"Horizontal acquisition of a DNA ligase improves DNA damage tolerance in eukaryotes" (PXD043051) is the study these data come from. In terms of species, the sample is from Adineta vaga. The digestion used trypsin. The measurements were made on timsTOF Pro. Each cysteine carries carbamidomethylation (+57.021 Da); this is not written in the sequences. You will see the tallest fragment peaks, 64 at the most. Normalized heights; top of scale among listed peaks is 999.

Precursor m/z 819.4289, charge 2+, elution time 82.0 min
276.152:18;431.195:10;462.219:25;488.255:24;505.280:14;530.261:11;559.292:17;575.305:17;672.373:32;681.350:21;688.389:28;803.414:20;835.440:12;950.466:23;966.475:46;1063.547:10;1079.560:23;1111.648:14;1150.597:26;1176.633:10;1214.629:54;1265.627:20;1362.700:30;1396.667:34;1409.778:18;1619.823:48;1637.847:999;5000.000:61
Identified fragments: parent+ 1637.847, y8+ 966.475, y12+ 1396.667, b6+ 672.373, b12+ 1362.700, y6+ 688.389, y10+ 1150.597, y4+ 462.219, b4+ 488.255, y9+ 1079.560, b8+ 950.466, y11+ 1265.627, y7+ 803.414, y2+ 276.152, b5+ 559.292, y5+ 575.305, b7+ 835.440, internal IMDA 431.195, b10+ 1176.633, b9+ 1063.547
Likeliest peptide: KIMDAIYDLLGEEK (99%)
Mods: none
Elemental formula: C73H120N16O24S
Mass error: +3.1 ppm
Intensity explained: 85%
Observed mass: 1636.843 Da